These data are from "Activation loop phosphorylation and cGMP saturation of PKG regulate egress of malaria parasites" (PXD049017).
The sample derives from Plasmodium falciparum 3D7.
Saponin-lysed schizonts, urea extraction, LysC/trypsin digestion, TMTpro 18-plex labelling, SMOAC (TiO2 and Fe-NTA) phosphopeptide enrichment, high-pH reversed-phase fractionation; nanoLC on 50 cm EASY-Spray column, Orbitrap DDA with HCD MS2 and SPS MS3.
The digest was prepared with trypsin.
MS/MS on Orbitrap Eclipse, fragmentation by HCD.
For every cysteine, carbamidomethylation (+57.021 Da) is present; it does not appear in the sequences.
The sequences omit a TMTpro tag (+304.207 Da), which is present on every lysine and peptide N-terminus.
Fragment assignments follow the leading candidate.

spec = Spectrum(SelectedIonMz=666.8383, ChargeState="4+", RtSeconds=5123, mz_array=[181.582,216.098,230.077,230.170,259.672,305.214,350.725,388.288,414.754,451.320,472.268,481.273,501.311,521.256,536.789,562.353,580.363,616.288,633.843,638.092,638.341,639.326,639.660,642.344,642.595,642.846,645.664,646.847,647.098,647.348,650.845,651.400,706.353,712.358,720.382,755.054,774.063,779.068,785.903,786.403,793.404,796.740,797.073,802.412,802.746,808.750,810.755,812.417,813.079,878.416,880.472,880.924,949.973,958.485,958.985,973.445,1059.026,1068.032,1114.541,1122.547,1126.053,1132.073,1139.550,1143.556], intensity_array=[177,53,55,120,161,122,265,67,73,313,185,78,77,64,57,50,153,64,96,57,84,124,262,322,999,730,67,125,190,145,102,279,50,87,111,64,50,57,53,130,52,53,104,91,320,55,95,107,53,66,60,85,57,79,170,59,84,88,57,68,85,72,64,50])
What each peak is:
| m/z | ion |
|---|---|
| 451.32 | y1 |
| 580.36 | y2 |
| 651.40 | y3 |
| 880.47 | y5 |
| 633.84 | y8++ |
| 812.42 | y11++ |
| 259.67 | b2++ |
| 521.26 | b6++ |
| 562.35 | y2-H2O |
| 501.31 | b2-NH3 |
| 350.73 | b4-H3PO4++ |
| 414.75 | b5-H3PO4++ |
| 472.27 | b6-H3PO4++ |
| 536.79 | b7-H3PO4++ |
| 650.85 | b9-H3PO4++ |
| 958.49 | b14-H3PO4++ |
| 642.34 | p-H3PO4++++ |
| 305.21 | cleaved tag |
| 958.99 | b14-H3PO4++ isotope |
Proposed peptides:
1. GRLS[+79.9663]QDEIDRMVNDAEK (99%)
Mods: phosphorylation on S4 | Molecular formula: C95[13C]14H185N28[15N]4O40PS | Theoretical neutral mass: 2663.3235 Da | Mass error: +0.2 ppm | Bonds covered: 7 of 16 | Neutral mass: 2663.324 Da | Stretches of unproven order: G1-R2, L3-D6, E7-D9, R10-V12, N13-D14